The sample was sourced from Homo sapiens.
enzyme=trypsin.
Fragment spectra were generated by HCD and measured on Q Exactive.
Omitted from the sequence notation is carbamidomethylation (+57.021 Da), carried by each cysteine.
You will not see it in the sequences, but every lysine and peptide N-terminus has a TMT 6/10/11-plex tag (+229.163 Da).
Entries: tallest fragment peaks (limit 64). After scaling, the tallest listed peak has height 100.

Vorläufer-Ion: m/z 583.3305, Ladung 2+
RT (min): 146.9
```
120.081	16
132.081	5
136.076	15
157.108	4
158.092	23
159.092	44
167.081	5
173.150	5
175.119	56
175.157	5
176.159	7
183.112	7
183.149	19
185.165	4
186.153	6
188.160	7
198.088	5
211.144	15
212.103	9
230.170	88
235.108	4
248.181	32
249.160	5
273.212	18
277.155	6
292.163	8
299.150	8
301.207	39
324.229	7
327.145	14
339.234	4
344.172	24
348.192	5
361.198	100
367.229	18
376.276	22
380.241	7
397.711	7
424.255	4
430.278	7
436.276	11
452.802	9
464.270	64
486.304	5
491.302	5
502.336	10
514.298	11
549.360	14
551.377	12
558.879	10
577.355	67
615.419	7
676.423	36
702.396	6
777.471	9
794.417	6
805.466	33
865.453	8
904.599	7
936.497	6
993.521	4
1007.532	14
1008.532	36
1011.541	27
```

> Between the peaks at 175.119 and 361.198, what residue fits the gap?
Gap 186.079: tryptophan (W), residue mass 186.079.

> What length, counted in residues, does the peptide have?
A total of 7 residues.

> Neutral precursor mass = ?
(m/z − 1.00728) × 2 = 1164.646 Da.

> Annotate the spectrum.
175.119 y1 +R, 361.198 y2 +W, 702.396 y5 +IVE, 865.453 y6 +Y, 301.207 b1 +A, 464.270 b2 +Y, 577.355 b3 +I, 676.423 b4 +V, 805.466 b5 +E, 157.108 y1-H2O, 158.092 y1-NH3, 344.172 y2-NH3, 273.212 a1, 436.276 a2, 549.360 a3, 777.471 a5, 249.160 internal-YI-CO, 277.155 internal-YI, 136.076 imm. Y, 159.092 imm. W, 230.170 tag ion

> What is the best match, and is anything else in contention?
AYIVEWR 99%

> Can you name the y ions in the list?
y1, y2, y5 and y6.